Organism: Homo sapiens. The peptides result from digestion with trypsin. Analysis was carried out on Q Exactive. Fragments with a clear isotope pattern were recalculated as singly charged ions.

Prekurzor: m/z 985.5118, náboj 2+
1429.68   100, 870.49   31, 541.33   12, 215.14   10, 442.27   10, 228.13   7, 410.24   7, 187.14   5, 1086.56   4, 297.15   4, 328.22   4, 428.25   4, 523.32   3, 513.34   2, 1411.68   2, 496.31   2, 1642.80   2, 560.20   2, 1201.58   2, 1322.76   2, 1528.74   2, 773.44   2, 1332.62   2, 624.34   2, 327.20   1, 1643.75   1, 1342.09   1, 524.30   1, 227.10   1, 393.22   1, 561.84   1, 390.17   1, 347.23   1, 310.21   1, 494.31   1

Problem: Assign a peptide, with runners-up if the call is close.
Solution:
- TLINVPMDSEPPSEISLK, 99%

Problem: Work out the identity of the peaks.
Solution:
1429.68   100 y13, 870.49   31 y8, 541.33   12 b5, 215.14   10 b2, 442.27   10 b4, 228.13   7 internal IN, 410.24   7 n/a, 187.14   5 a2, 1086.56   4 y10, 297.15   4 n/a, 328.22   4 b3, 428.25   4 n/a, 523.32   3 b5-H2O, 513.34   2 a5, 1411.68   2 y13-H2O, 496.31   2 n/a, 1642.80   2 y15, 560.20   2 internal PMDSE, 1201.58   2 y11, 1322.76   2 n/a, 1528.74   2 y14, 773.44   2 y7, 1332.62   2 y12, 624.34   2 n/a, 327.20   1 internal INV, 1643.75   1 n/a, 1342.09   1 n/a, 524.30   1 b5-NH3, 227.10   1 internal EP, 393.22   1 n/a, 561.84   1 n/a, 390.17   1 n/a, 347.23   1 y3, 310.21   1 b3-H2O, 494.31   1 n/a

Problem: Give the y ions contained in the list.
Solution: y3, y7, y8, y10, y11, y12, y13, y14 and y15.

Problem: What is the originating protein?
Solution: Coatomer subunit beta (COPB1, P53618), residues 10 to 27.

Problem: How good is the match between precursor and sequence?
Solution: The error is +0.6 ppm relative to the theoretical m/z of 985.5112.